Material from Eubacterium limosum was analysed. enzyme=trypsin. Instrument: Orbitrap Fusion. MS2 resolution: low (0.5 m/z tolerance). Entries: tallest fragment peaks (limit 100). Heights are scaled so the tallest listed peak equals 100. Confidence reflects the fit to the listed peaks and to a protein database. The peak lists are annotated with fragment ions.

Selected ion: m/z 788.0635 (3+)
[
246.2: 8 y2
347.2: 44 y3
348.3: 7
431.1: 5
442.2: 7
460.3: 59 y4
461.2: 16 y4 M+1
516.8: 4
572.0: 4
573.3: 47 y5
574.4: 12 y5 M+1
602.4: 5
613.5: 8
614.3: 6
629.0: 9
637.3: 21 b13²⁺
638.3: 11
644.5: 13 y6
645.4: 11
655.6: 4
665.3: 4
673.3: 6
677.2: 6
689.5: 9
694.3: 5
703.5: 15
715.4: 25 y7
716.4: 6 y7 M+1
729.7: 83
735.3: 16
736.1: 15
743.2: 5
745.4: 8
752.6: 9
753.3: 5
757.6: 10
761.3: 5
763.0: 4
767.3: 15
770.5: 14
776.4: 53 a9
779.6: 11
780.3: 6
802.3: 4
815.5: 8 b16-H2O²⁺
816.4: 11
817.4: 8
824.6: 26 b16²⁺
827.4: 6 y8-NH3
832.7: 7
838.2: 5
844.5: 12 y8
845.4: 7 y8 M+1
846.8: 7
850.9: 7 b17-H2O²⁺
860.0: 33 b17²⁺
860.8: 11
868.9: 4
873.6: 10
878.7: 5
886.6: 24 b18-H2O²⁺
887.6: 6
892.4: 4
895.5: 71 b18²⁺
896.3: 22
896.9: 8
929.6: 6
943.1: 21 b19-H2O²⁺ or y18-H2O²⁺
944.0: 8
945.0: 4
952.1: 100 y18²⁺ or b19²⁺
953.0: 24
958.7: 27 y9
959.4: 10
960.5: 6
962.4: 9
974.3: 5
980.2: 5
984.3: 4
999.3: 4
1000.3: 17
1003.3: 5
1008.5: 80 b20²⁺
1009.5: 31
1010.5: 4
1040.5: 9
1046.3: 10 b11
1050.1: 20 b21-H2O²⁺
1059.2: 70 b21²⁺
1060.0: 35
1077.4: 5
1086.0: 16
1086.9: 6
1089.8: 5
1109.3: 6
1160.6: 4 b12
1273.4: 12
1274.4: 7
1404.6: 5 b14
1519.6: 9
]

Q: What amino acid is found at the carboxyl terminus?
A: Arginine, R.

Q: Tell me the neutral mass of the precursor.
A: Taking the proton mass 1.00728 off the m/z and then multiplying by 3 gives 2361.169 Da.

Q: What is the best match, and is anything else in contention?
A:
* GTPGFTGADLENLMNEAALLTAR (confident, 99%)